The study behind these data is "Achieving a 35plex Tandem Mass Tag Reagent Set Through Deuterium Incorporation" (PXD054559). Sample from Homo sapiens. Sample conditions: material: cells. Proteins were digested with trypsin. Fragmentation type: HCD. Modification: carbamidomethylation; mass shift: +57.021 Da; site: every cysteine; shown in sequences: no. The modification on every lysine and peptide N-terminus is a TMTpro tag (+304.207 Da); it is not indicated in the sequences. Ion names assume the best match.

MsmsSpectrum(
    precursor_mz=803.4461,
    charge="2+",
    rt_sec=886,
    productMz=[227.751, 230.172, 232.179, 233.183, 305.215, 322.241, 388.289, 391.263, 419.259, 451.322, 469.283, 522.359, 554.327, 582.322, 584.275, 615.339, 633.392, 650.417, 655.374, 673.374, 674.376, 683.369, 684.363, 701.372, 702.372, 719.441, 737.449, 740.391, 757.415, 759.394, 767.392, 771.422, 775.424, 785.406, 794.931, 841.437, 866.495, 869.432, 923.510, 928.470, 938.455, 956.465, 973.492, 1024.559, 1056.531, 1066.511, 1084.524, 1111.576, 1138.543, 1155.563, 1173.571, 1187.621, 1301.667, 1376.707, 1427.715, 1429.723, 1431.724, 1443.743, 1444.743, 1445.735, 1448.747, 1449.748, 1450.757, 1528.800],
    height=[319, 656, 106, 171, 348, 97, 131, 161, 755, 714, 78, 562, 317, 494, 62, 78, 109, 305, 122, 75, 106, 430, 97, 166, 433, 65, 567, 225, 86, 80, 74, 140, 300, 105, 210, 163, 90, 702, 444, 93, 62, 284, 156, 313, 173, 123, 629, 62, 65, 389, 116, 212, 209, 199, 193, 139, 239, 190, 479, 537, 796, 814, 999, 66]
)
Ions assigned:
y1 451.322
y2 522.359
y3 650.417
y4 737.449
y5 866.495
y6 923.510
y7 1024.559
y8 1187.621
b1 419.259
b2 582.322
b3 683.369
b4 740.391
b5 869.432
b6 956.465
b7 1084.524
b8 1155.563
y3-NH3 633.392
y4-H2O 719.441
b6-H2O 938.455
b7-H2O 1066.511
b8-NH3 1138.543
a1 391.263
a2 554.327
a3 655.374
a5 841.437
a6 928.470
a7 1056.531
p-NH3++ 794.931
cleaved tag 305.215
Best hit: NYTGESQAK
Estimated confidence: 0.90
Chemical formula: C57[13C]14H114N14[15N]4O23
Mass error: +7.5 ppm
Matched intensity: 52%
Cleavages seen: 8 of 8
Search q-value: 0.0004
Protein's organism: Homo sapiens
Neutral mass: 1604.878 Da
Residues whose order the peaks leave open: none